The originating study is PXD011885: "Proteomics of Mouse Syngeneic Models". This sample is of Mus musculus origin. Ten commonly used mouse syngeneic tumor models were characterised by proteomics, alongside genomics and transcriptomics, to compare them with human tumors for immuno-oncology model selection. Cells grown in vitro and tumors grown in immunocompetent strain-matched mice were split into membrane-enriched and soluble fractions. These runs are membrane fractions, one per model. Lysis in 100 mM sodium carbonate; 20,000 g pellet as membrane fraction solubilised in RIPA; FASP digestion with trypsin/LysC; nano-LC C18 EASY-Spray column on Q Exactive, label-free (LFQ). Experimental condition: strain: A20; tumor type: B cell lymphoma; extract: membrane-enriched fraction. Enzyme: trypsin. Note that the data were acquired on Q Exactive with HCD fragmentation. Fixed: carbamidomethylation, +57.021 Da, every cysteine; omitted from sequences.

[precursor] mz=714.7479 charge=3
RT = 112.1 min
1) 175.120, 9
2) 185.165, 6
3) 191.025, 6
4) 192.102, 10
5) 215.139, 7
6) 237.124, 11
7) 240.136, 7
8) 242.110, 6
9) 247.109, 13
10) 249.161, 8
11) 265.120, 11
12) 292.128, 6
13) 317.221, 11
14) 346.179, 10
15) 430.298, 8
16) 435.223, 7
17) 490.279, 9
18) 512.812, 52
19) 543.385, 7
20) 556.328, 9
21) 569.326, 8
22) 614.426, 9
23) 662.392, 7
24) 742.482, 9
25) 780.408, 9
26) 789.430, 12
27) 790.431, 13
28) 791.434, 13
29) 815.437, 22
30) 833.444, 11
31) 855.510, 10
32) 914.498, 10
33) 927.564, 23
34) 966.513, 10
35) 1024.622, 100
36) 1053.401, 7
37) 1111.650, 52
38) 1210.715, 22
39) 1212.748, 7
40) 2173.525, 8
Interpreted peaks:
  237.12 a2
  247.11 b2-H2O
  265.12 b2
  317.22 y3
  346.18 b3-H2O
  430.30 y4
  435.22 b4
  512.81 y10^2
  543.39 y5
  556.33 y11^2
  614.43 y6
  742.48 y7
  815.44 b8-H2O
  833.44 b8
  914.50 b9-H2O
  927.56 y9
  1024.62 y10
  1111.65 y11
  1210.72 y12
Plausible peptides:
1) YTVAPTSLVVSPGQQALLGLK, probability 0.99
PTMs: none
Chemical formula: C98H164N24O29
Monoisotopic mass: 2141.2096 Da
Protein: Transmembrane protein 209 (Tmem209, Q8BRG8)
Taxon: Mus musculus
Neutral mass: 2141.222 Da
Order not fixed by the main ion series: Y1-T2, V3-A4, P5-L8, G13-Q14, G19-K21